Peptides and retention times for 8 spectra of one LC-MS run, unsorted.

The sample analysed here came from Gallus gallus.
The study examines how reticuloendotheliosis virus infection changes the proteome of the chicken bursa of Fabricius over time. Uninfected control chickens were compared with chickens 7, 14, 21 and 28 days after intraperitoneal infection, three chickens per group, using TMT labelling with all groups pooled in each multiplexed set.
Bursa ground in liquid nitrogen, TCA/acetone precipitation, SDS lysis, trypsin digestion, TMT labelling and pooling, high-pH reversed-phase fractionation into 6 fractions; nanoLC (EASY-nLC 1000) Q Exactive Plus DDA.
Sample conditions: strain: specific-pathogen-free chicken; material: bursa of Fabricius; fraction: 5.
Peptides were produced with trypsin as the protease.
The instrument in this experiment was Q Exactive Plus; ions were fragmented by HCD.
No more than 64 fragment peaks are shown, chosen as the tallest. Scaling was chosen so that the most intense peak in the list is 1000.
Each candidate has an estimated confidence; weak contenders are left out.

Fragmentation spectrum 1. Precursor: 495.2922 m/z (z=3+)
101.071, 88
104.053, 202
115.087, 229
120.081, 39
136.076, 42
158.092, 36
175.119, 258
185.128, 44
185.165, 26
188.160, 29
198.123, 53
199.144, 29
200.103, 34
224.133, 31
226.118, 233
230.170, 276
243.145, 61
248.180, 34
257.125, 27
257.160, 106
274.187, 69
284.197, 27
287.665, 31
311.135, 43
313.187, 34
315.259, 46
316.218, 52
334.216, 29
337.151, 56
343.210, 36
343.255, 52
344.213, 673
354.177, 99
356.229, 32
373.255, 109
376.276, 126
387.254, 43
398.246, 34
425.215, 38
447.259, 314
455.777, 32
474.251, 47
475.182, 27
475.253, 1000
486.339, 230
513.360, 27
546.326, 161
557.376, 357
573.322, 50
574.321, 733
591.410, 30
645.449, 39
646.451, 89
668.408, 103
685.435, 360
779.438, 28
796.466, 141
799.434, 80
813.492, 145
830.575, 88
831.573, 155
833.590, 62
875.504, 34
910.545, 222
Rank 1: (+229.16)-NMVPQQALVVR (near certain)
Marked peaks: 101.071 imm. Q, 104.053 imm. M, 158.092 y1-NH3, 175.119 y1, 185.128 int. AL, 198.123 int. PQ-CO, 199.144 int. VV, 200.103 int. QA, 226.118 int. PQ, 230.170 tag ion, 257.125 int. QQ, 257.160 y2-NH3, 274.187 y2, 284.197 int. ALV, 313.187 int. QAL, 316.218 a1, 344.213 b1, 354.177 int. PQQ, 356.229 y3-NH3, 373.255 y3, 425.215 int. PQQA, 447.259 a2, 455.777 y8^2, 475.253 b2, 486.339 y4, 546.326 a3, 557.376 y5, 574.321 b3, 668.408 y6-NH3, 685.435 y6, 796.466 y7-NH3, 799.434 b5, 813.492 y7, 910.545 y8
Recorded at 22.5 min

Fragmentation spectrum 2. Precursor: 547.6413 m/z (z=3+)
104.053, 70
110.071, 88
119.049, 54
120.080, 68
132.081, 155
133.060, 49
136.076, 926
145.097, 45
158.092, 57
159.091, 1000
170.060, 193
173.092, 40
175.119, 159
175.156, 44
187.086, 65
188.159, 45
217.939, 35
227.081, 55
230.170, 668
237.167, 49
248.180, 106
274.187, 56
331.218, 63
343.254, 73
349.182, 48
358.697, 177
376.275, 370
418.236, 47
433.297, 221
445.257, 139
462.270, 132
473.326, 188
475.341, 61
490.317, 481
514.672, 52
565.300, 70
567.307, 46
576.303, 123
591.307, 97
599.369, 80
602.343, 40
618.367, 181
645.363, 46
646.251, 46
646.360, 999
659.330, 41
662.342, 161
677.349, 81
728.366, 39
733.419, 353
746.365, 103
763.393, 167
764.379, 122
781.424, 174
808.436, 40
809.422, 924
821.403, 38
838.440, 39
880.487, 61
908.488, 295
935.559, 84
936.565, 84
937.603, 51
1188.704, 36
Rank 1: (+229.16)-TSEVYVWGGGK(+229.16) (near certain)
Marked peaks: 136.076 imm. Y, 159.091 imm. W, 230.170 tag ion, 331.218 b1, 358.697 y5-NH3^2, 376.275 y1, 433.297 y2, 490.317 y3, 618.367 a4, 646.360 b4, 733.419 y5, 781.424 a5, 809.422 b5, 908.488 b6
Recorded at 23.7 min

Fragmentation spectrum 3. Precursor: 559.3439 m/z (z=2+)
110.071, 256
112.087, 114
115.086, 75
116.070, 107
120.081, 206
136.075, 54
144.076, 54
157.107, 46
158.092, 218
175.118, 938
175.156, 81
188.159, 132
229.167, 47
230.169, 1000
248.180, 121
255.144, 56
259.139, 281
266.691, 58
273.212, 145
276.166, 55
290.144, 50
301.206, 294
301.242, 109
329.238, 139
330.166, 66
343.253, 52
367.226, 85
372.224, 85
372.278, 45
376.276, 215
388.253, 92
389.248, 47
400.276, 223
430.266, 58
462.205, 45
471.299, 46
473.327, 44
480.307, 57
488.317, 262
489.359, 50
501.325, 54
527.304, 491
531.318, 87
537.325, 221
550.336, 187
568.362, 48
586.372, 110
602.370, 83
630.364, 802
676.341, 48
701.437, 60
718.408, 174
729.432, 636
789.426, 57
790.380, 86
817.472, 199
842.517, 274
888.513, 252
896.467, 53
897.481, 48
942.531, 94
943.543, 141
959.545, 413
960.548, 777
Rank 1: (+229.16)-AVTEVLTR (near certain)
Marked peaks: 112.087 imm. R-NH3, 157.107 y1-H2O, 158.092 y1-NH3, 175.118 y1, 230.169 tag ion, 259.139 y2-NH3, 273.212 a1, 276.166 y2, 301.206 b1, 330.166 int. VTE, 372.224 y3-NH3, 372.278 a2, 389.248 y3, 400.276 b2, 473.327 a3, 488.317 y4, 501.325 b3, 550.336 prec-H2O^2, 602.370 a4, 630.364 b4, 701.437 a5, 718.408 y6, 729.432 b5, 817.472 y7, 842.517 b6
Recorded at 19.0 min

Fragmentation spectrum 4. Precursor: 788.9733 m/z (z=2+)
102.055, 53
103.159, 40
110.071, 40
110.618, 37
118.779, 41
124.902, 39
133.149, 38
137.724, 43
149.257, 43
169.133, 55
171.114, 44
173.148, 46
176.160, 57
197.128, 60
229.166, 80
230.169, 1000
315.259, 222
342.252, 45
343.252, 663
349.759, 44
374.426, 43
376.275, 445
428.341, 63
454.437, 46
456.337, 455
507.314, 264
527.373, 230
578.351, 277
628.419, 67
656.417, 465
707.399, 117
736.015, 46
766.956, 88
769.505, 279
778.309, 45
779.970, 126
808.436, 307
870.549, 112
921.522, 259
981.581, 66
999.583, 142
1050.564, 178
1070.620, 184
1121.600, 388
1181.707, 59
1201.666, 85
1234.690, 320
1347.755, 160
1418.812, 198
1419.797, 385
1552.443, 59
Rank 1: (+229.16)-LLAELTEAMK(+229.16) (near certain)
Marked peaks: 102.055 imm. E, 230.169 tag ion, 315.259 a1, 343.252 b1, 376.275 y1, 428.341 a2, 456.337 b2, 507.314 y2, 527.373 b3, 578.351 y3, 628.419 a4, 656.417 b4, 707.399 y4, 769.505 b5, 779.970 prec-H2O^2, 808.436 y5, 870.549 b6, 921.522 y6, 981.581 b7-H2O, 999.583 b7, 1050.564 y7, 1070.620 b8, 1121.600 y8, 1201.666 b9, 1234.690 y9
Recorded at 34.7 min

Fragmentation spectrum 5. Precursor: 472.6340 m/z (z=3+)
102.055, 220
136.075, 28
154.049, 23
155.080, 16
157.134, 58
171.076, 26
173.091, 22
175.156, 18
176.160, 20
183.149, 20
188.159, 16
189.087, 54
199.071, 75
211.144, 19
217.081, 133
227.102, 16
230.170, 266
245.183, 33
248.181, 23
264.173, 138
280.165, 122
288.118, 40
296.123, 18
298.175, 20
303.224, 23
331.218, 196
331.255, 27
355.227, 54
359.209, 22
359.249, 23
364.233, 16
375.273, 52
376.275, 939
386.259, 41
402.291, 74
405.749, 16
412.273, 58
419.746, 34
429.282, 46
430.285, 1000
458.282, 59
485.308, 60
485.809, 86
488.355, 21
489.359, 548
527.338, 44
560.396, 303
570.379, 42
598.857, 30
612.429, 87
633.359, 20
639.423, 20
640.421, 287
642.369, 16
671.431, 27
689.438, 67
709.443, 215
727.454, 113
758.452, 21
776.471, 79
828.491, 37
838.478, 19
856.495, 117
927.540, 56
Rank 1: (+229.16)-TVPLSEAIK(+229.16) (near certain)
Marked peaks: 102.055 imm. E, 183.149 int. PL-CO, 189.087 int. SE-CO, 199.071 int. SE-H2O, 211.144 int. PL, 217.081 int. SE, 230.170 tag ion, 245.183 y2^2, 280.165 int. PLS-H2O, 288.118 int. SEA, 298.175 int. PLS, 303.224 a1, 331.218 b1, 359.249 y1-NH3, 376.275 y1, 402.291 a2, 412.273 b2-H2O, 430.285 b2, 489.359 y2, 527.338 b3, 560.396 y3, 612.429 a4, 640.421 b4, 671.431 y4-H2O, 689.438 y4, 709.443 b5-H2O, 727.454 b5, 776.471 y5, 838.478 b6-H2O, 856.495 b6, 927.540 b7
Recorded at 24.5 min

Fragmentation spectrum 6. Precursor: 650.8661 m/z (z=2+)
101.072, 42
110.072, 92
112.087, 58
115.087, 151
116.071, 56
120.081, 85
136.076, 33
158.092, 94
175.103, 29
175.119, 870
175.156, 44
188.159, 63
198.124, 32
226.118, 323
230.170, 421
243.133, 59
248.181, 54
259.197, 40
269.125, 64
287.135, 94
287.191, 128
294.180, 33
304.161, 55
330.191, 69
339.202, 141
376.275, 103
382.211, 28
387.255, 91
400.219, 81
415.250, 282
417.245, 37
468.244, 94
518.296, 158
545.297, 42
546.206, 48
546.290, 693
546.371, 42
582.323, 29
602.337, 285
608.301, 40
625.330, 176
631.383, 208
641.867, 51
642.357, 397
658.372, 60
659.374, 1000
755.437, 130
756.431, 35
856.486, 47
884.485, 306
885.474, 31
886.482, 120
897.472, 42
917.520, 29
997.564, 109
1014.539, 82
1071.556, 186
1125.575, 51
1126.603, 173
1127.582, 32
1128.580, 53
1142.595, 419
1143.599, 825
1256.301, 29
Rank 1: (+229.16)-GQMLPQLER (near certain)
Marked peaks: 101.072 imm. Q, 112.087 imm. R-NH3, 158.092 y1-NH3, 175.119 y1, 198.124 int. PQ-CO, 226.118 int. PQ, 230.170 tag ion, 243.133 int. LE, 259.197 a1, 287.135 y2-NH3, 287.191 b1, 304.161 y2, 339.202 int. LPQ, 387.255 a2, 400.219 y3-NH3, 415.250 b2, 417.245 y3, 468.244 int. PQLE, 518.296 a3, 546.290 b3, 625.330 y5-NH3, 631.383 a4, 642.357 y5, 659.374 b4, 755.437 y6, 756.431 b5, 856.486 a6, 884.485 b6, 886.482 y7, 997.564 b7, 1014.539 y8, 1126.603 b8
Recorded at 20.9 min

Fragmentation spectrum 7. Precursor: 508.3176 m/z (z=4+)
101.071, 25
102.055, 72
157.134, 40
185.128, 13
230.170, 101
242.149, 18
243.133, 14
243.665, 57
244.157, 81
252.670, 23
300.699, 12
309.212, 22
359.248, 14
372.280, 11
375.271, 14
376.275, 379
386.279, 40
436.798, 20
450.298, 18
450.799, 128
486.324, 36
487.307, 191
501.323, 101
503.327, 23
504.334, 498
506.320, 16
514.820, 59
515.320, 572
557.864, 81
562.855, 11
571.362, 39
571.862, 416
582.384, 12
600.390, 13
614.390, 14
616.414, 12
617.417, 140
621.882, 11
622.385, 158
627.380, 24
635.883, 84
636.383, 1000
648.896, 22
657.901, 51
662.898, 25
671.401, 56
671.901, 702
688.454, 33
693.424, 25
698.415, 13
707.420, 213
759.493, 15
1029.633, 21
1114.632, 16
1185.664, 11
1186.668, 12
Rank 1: (+229.16)-AK(+229.16)LEELEAALQK(+229.16) (near certain)
Marked peaks: 101.071 imm. Q, 102.055 imm. E, 157.134 int. AL-CO, 185.128 int. AL, 230.170 tag ion, 242.149 int. LQ, 243.133 int. LE, 244.157 y2-NH3^2, 252.670 y2^2, 300.699 y3-NH3^2, 309.212 y3^2, 359.248 y1-NH3, 376.275 y1, 386.279 b3^2, 450.799 b4^2, 486.324 y2-H2O, 487.307 y2-NH3, 504.334 y2, 506.320 b5-H2O^2, 515.320 b5^2, 562.855 b6-H2O^2, 571.862 b6^2, 600.390 y3-NH3, 617.417 y3, 627.380 b7-H2O^2, 636.383 b7^2, 662.898 b8-H2O^2, 671.901 b8^2, 688.454 y4, 698.415 b9-H2O^2, 707.420 b9^2, 759.493 y5, 1029.633 b5
Recorded at 29.1 min

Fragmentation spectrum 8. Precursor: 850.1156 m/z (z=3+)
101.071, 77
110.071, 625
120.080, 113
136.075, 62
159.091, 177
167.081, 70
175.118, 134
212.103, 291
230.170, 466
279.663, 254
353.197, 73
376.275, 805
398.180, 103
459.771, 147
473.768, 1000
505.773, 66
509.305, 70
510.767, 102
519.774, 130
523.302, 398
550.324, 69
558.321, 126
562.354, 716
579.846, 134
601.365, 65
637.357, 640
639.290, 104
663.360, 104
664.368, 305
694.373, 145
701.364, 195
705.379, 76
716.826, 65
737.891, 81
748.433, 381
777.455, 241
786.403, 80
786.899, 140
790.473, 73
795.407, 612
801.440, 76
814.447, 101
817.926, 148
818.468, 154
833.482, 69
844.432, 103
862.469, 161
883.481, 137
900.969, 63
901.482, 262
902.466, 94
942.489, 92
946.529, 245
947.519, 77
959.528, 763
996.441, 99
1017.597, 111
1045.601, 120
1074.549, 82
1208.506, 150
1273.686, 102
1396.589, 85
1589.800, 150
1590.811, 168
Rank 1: (+229.16)-RGDFIQVLDNSDPNWWK(+229.16) (near certain)
Marked peaks: 101.071 imm. Q, 120.080 imm. F, 159.091 imm. W, 212.103 int. PN, 230.170 tag ion, 279.663 b3^2, 353.197 b4^2, 376.275 y1, 398.180 int. PNW, 473.768 b6^2, 523.302 b7^2, 558.321 b3, 562.354 y2, 579.846 b8^2, 637.357 b9^2, 694.373 b10^2, 705.379 b4, 737.891 b11^2, 748.433 y3, 786.403 b12-H2O^2, 786.899 b12-NH3^2, 790.473 a5, 795.407 b12^2, 801.440 b5-NH3, 818.468 b5, 844.432 prec-NH3^3, 862.469 y4, 900.969 b14^2, 942.489 y5-NH3, 946.529 b6, 959.528 y5, 1017.597 a7, 1045.601 b7, 1074.549 y6, 1589.800 b12, 1590.811 b12 iso1
Recorded at 30.8 min